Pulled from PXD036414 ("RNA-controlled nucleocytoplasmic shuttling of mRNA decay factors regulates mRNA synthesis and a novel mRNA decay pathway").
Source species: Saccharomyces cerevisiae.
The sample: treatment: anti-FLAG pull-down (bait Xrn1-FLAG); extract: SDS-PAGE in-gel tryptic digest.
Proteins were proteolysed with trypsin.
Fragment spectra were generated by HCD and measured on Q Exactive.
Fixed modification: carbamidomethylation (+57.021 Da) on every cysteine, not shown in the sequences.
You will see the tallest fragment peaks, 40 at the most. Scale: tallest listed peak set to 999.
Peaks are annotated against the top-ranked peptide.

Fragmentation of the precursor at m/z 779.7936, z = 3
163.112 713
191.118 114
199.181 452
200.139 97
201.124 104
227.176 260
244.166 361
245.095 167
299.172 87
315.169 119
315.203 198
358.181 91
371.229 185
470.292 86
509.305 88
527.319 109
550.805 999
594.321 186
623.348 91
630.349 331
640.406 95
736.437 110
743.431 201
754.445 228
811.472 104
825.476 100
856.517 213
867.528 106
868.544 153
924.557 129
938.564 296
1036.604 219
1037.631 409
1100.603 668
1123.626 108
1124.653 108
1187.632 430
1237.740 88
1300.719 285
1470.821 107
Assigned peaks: [(550.805, "y10++"), (1100.603, "y10"), (199.181, "a2"), (1187.632, "y11"), (1037.631, "b12"), (244.166, "y2"), (630.349, "y6"), (938.564, "b11"), (1300.719, "y12"), (227.176, "b2"), (754.445, "b9"), (1036.604, "y10-CH4SO"), (856.517, "y8"), (743.431, "y7"), (315.203, "y3"), (594.321, "y11++"), (371.229, "b4"), (245.095, "int. PM(ox)"), (315.169, "int. SGLG"), (736.437, "b9-H2O"), (1470.821, "y14"), (867.528, "b10"), (201.124, "int. IS"), (640.406, "b7"), (358.181, "int. PM(ox)L"), (1237.740, "b14"), (299.172, "int. GGIA")]
Proposed sequence: IISGLGVGGIAVLSPM(ox)LISEVAPK, good
Mods: oxidation on M16
Calculated monoisotopic mass: 2336.3389 Da
Precursor error: +8.6 ppm
Explained intensity: 78%
Bond coverage: 14 of 23
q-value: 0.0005
Neutral mass: 2336.359 Da
Order not fixed by the main ion series: S3-G4, L5-V7, P15-M16, S19-V21, P23-K24